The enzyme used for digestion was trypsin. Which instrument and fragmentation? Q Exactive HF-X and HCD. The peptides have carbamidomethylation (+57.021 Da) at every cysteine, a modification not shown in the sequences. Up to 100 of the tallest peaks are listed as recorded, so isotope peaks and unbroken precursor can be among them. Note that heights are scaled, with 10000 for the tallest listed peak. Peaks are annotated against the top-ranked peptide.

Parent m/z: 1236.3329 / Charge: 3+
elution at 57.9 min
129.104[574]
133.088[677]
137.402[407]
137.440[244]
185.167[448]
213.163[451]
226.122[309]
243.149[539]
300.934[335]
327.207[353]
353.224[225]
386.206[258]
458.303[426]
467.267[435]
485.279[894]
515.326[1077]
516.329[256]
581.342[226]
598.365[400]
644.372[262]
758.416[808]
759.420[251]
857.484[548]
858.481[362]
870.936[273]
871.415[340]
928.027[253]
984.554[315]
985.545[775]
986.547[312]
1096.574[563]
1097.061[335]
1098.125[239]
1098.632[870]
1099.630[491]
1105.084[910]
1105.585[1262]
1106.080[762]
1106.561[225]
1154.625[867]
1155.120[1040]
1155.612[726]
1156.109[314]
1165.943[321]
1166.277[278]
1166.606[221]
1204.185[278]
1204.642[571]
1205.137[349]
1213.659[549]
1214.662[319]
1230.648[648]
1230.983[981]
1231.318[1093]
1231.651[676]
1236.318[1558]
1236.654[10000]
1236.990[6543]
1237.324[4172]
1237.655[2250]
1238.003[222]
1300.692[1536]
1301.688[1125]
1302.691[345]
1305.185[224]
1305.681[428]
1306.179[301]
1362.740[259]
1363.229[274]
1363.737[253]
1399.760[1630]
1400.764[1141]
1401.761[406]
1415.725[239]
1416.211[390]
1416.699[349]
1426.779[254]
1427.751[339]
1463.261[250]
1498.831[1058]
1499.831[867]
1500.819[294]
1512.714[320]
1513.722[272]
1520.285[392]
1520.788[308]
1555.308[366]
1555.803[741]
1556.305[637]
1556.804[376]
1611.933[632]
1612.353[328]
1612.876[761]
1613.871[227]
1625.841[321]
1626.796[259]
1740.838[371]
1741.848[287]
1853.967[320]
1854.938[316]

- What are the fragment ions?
  1399.760 is y13; 1300.692 is y12; 1105.585 is b20++ isotope; 1400.764 is y13 isotope; 1301.688 is y12 isotope; 1231.318 is parent-NH3+++ 2nd isotope; 515.326 is y5; 1498.831 is y14; 1155.120 is b21++ isotope; 1230.983 is parent-NH3+++ isotope; 1105.084 is b20++; 485.279 is b5; 1098.632 is y10; 1154.625 is b21++; 1499.831 is y14 isotope; 758.416 is y7; 985.545 is y9; 1106.080 is b20++ 2nd isotope; 1555.803 is y28++ isotope; 1155.612 is b21++ 2nd isotope; 1231.651 is parent-NH3+++ 3rd isotope; 1230.648 is parent-NH3+++; 1556.305 is y28++ 2nd isotope; 1611.933 is y15; 129.104 is y1-H2O; 1096.574 is b20-NH3++; 1213.659 is y11; 857.484 is y8; 243.149 is int NK; 1099.630 is y10 isotope; 213.163 is b2; 185.167 is a2; 467.267 is b5-H2O; 1305.681 is b24++ isotope; 458.303 is y4; 1401.761 is y13 2nd isotope; 598.365 is b6; 1556.804 is y28++ 3rd isotope; 1740.838 is b16; 1555.308 is y28++; 858.481 is y8 isotope; 327.207 is b3; 1302.691 is y12 2nd isotope; 1512.714 is b14; 1214.662 is y11 isotope; 1156.109 is b21++ 3rd isotope; 986.547 is y9 isotope; 1306.179 is b24++ 2nd isotope; 1741.848 is b16 isotope; 870.936 is b16++; 1513.722 is b14 isotope; 644.372 is y6; 1362.740 is y24++; 386.206 is int LNSA; 516.329 is y5 isotope; 759.420 is y7 isotope; 1098.125 is y20++; 581.342 is b6-NH3; 1305.185 is b24++

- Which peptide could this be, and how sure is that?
  - VLNSAIANAEHNYDLDINKLVVSDIQVNEGPTLK (prob. 0.99)

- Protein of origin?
  Large ribosomal subunit protein uL22 (rplV, A0A1D2LCI4, Brochothrix thermosphacta), residues 54 to 87.

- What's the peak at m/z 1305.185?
  The annotation at m/z 1305.185 is b24++, which stands for the first 24 residues (VLNSAIANAEHNYDLDINKLVVSD), charge 2+.

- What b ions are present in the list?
  b2, b3, b5, b6, b14, b16, b20, b21 and b24.

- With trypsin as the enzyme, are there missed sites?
  1 skipped, after K19.